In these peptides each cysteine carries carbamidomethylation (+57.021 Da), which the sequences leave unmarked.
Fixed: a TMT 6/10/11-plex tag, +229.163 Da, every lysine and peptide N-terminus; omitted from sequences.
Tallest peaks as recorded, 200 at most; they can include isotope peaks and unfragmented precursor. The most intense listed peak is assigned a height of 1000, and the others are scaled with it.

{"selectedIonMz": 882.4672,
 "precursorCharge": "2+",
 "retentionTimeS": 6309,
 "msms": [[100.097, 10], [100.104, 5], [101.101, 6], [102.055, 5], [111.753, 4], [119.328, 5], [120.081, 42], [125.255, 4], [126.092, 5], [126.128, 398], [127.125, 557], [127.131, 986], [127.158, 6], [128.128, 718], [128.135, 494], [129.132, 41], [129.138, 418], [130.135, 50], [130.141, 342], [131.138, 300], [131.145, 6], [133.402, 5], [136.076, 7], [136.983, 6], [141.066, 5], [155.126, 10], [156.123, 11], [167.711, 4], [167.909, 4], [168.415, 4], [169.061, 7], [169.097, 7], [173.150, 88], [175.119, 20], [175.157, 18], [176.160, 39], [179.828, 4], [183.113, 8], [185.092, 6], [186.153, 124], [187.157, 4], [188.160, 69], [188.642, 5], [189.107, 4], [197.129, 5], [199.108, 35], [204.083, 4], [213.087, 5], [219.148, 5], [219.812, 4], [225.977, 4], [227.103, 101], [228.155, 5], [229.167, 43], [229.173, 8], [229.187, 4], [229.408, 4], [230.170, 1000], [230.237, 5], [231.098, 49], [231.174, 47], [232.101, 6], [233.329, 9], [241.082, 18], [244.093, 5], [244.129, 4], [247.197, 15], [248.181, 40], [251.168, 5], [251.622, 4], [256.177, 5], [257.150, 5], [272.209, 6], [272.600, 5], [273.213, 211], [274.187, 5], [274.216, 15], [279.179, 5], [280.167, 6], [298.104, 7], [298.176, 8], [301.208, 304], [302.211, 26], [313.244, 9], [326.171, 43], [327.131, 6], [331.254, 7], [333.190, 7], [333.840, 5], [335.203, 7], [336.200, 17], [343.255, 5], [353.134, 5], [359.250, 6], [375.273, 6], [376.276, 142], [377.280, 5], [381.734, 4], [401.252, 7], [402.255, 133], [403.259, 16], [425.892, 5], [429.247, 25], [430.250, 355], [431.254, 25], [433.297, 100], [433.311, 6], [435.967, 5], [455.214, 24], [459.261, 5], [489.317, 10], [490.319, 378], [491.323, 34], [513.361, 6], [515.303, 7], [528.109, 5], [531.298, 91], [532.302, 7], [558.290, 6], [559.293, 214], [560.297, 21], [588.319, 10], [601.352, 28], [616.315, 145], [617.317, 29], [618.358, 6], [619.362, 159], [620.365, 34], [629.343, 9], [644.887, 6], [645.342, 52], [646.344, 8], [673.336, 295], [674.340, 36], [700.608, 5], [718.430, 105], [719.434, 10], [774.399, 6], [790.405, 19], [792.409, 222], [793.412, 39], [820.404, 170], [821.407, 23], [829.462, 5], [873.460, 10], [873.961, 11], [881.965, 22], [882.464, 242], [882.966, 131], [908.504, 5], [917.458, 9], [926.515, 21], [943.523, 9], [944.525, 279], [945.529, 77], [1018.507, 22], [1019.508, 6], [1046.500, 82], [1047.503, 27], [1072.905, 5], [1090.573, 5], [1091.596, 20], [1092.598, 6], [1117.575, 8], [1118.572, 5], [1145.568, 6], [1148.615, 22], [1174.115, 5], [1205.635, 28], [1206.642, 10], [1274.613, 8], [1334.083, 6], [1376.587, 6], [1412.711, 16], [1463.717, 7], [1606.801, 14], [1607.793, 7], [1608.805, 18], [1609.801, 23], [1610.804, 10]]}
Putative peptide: AEEGGFPEVEGGK
Estimated probability: 99%
Mods: only the fixed ones
Chemical formula: C72[13C]8H124N16[15N]2O26
Calculated monoisotopic mass: 1762.9143 Da
Neutral mass: 1762.920 Da
Cleavage: one end was not made by the enzyme
Order not fixed by the main ion series: none
Fragment assignments:
376.276	y1
433.297	y2
490.319	y3
619.362	y4
718.430	y5
944.525	y7
1091.596	y8
1148.615	y9
1205.635	y10
1463.717	y12
301.208	b1
430.250	b2
559.293	b3
616.315	b4
673.336	b5
820.404	b6
917.458	b7
1046.500	b8
1145.568	b9
1274.613	b10
359.250	y1-NH3
601.352	y4-H2O
829.462	y6-H2O
926.515	y7-H2O
273.213	a1
402.255	a2
531.298	a3
588.319	a4
645.342	a5
792.409	a6
1018.507	a8
1117.575	a9
873.460	precursor-H2O++
882.464	precursor++
199.108	internal PE-CO
227.103	internal PE
244.093	internal EGG
326.171	internal PEV
455.214	internal PEVE
102.055	imm E
120.081	imm F
230.170	cleaved tag
126.128	reporter
127.125	reporter
127.131	reporter
128.128	reporter
128.135	reporter
129.132	reporter
129.138	reporter
130.135	reporter
130.141	reporter
131.138	reporter
131.145	reporter
231.174	cleaved tag iso1
274.216	a1 iso1
302.211	b1 iso1
377.280	y1 iso1
403.259	a2 iso1
431.254	b2 iso1
491.323	y3 iso1
532.302	a3 iso1
560.297	b3 iso1
617.317	b4 iso1
620.365	y4 iso1
646.344	a5 iso1
674.340	b5 iso1
719.434	y5 iso1
793.412	a6 iso1
821.407	b6 iso1
873.961	precursor-H2O++ iso1
882.966	precursor++ iso1
945.529	y7 iso1
1019.508	a8 iso1
1047.503	b8 iso1
1092.598	y8 iso1
1118.572	a9 iso1
1206.642	y10 iso1

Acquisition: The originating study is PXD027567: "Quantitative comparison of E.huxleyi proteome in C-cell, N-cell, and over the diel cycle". Sample species: Emiliania huxleyi. Protein cleavage by trypsin. Instrument: Q Exactive HF, HCD.